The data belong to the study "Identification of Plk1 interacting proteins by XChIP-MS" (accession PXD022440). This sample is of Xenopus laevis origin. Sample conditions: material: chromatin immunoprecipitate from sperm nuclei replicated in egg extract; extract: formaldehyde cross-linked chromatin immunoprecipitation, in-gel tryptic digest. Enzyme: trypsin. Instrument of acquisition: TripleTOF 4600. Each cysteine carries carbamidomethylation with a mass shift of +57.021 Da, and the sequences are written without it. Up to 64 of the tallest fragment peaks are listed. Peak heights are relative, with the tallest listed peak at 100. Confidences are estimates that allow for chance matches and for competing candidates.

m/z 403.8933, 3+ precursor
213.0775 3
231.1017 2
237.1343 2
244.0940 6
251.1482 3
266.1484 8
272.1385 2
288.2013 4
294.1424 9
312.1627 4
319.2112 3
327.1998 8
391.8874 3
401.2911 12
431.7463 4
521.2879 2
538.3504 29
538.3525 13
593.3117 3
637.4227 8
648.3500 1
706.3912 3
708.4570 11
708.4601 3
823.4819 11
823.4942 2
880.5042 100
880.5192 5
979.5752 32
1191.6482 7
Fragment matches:
* 288.2013 = y2+ +LR
* 401.2911 = y3+ +L
* 538.3504 = y4+ +H
* 637.4227 = y5+ +V
* 319.2112 = y5++
* 708.4570 = y6+ +A
* 823.4819 = y7+ +D
* 880.5042 = y8+ +G
* 979.5752 = y9+ +V
* 231.1017 = b2+ +ET
* 431.7463 = y8-H2O++
* 312.1627 = b3-H2O+
* 237.1343 = VH internal
* 244.0940 = GDA internal
Peptide: ETVGDAVHLLR - very high
Mods: none; Theoretical neutral mass: 1208.6513 Da; Matched intensity: 75%; Backbone bonds with an ion: 8 of 10; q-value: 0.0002; Measured neutral mass: 1208.658 Da; Order not fixed by the main ion series: E1-T2, L10-R11